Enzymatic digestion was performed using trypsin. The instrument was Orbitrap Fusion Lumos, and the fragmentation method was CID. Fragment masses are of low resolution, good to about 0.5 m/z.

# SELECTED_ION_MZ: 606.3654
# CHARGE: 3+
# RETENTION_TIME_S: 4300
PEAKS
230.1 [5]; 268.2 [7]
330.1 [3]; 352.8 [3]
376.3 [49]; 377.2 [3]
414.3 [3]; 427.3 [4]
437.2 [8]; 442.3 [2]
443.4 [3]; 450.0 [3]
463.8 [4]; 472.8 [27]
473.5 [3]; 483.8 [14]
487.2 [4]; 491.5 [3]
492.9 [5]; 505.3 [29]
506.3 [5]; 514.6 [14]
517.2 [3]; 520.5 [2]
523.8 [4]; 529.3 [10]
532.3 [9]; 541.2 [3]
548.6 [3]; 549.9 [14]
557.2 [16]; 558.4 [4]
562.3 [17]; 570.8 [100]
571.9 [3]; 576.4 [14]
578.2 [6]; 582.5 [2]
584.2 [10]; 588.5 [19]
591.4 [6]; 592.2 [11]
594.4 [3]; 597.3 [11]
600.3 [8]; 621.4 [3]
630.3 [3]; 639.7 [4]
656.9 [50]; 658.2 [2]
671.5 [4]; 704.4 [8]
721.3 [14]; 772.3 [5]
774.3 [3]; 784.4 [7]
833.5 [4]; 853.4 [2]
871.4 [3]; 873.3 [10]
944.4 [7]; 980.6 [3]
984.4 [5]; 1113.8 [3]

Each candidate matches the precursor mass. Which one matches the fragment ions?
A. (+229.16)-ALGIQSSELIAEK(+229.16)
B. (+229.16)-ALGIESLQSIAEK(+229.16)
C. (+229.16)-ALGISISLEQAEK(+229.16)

(+229.16)-ALGISISLEQAEK(+229.16), listed as C. Matches among the b and y ions: 5 for A, 5 for B and 15 for C.

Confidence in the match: 0.99
Marked peaks: 656.9: b11++, 376.3: y1, 505.3: y2, 557.2: b9++, 576.4: y3, 483.8: b8-H2O++, 721.3: b12++, 704.4: y4, 492.9: b8++, 506.3: y2 iso1, 671.5: b5, 833.5: y5, 414.3: b2, 621.4: b10++, 443.4: a3, 517.2: y7++, 377.2: y1 iso1, 1113.8: b9